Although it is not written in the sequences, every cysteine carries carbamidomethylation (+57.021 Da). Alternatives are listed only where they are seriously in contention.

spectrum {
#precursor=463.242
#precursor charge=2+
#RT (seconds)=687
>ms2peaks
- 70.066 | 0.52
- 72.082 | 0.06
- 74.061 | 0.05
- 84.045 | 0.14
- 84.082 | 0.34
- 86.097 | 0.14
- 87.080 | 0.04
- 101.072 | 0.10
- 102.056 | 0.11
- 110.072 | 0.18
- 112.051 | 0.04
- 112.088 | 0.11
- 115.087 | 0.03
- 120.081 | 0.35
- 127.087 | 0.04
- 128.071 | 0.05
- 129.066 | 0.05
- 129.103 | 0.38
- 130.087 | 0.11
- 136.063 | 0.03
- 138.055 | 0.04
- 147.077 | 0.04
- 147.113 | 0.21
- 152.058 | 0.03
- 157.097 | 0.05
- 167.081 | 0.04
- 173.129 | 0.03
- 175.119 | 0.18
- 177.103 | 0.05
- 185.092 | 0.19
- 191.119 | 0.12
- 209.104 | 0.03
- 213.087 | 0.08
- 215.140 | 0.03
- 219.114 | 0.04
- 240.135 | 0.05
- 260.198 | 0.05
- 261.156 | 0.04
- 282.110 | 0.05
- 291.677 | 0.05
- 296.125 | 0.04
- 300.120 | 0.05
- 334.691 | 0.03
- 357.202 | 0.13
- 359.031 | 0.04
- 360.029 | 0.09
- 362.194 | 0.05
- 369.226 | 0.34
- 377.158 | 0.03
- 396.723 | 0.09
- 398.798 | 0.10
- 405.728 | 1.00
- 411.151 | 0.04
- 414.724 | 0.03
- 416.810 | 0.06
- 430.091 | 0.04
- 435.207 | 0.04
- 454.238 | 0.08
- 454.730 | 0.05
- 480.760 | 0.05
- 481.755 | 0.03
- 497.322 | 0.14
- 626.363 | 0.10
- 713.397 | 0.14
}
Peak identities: {"y1 +R": 175.119, "y3 +PP": 369.226, "y4 +K": 497.322, "y5 +E": 626.363, "y6 +S": 713.397, "y6++": 357.202, "y7++ +P": 405.728, "b2 +DP": 213.087, "b3 +S": 300.120, "y7-H2O++": 396.723, "b3-H2O": 282.110, "b4-H2O": 411.151, "a2": 185.092, "parent-H2O++": 454.238, "parent-NH3++": 454.730, "imm(P)": 70.066, "imm(E-H2O)": 84.045, "imm(K-NH3)": 84.082, "imm(E)": 102.056, "imm(R-NH3)": 112.088}
Leading candidate: DPSEKPPR
How sure: 99%
Could also be: none close
PTMs: none
Molecular formula: C39H64N12O14
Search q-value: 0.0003
Source protein: Cytoplasmic 60S subunit biogenesis factor ZNF622 (ZNF622, Q969S3)
Protein positions: 172-179
Measured neutral mass: 924.469 Da
Stretches of unproven order: none

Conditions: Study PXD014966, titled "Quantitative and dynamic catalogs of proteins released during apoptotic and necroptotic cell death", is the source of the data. The sample is from Homo sapiens. Conditions of this sample: time: 7 h; method: label-free. Proteolytic enzyme: trypsin. Fragmentation: HCD.